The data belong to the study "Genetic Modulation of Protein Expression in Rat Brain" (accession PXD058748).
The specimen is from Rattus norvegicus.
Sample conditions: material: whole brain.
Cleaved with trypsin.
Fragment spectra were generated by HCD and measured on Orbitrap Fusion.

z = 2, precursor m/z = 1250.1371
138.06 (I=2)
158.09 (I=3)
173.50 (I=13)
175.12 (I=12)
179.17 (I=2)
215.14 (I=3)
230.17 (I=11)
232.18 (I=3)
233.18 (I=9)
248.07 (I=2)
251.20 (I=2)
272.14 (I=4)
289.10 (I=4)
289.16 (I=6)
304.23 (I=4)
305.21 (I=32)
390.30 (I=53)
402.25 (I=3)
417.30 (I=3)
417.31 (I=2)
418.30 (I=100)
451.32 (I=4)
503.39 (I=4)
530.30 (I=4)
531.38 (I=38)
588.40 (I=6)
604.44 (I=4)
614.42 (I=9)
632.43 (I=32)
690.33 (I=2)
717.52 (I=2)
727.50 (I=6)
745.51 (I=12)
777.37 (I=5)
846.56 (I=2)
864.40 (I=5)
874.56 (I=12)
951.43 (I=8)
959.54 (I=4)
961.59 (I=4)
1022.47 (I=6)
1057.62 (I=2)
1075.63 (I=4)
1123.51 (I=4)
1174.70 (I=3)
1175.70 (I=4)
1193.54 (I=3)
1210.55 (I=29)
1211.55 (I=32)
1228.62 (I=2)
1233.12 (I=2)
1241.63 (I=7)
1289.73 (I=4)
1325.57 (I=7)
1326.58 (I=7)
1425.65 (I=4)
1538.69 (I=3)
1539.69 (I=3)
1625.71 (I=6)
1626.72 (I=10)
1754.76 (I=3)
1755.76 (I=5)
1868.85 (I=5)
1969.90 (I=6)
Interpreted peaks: y1-NH3 = 158.09, y1 = 175.12, internal-LT = 215.14, internal-SC[Carbamidomethyl] = 248.07, y2-NH3 = 272.14, internal-C[Carbamidomethyl]Q = 289.10, y2 = 289.16, tag ion = 305.21, a1 = 390.30, y3 = 402.25, b1 = 418.30, a2 = 503.39, y4 = 530.30, b2 = 531.38, a3 = 604.44, b3-H2O = 614.42, b3 = 632.43, y5 = 690.33, a4 = 717.52, b4-H2O = 727.50, b4 = 745.51, y6 = 777.37, a5 = 846.56, y7 = 864.40, b5 = 874.56, y8 = 951.43, b6 = 961.59, y9 = 1022.47, b7-H2O = 1057.62, b7 = 1075.63, y10 = 1123.51, b8 = 1174.70, b8 13C = 1175.70, y11 = 1210.55, y11 13C = 1211.55, precursor-NH3++ = 1241.63, b9 = 1289.73, y12 = 1325.57, y12 13C = 1326.58, y14 = 1538.69, y14 13C = 1539.69, y15 = 1625.71, y15 13C = 1626.72, y16 = 1754.76, y16 13C = 1755.76
Rank 1: [TMTpro]-ILTLESNVDSTASSSC[Carbamidomethyl]QINR
Confidence in the match: 99%
Modified residues: a TMTpro tag on the N-terminus and carbamidomethylation on C16; Chemical formula: C96[13C]7H176N28[15N]2O39S; Mass error: -0.4 ppm; Matched intensity: 85%; Backbone bonds with an ion: 19 of 19; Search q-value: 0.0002; Species: Rattus norvegicus; Observed mass: 2498.260 Da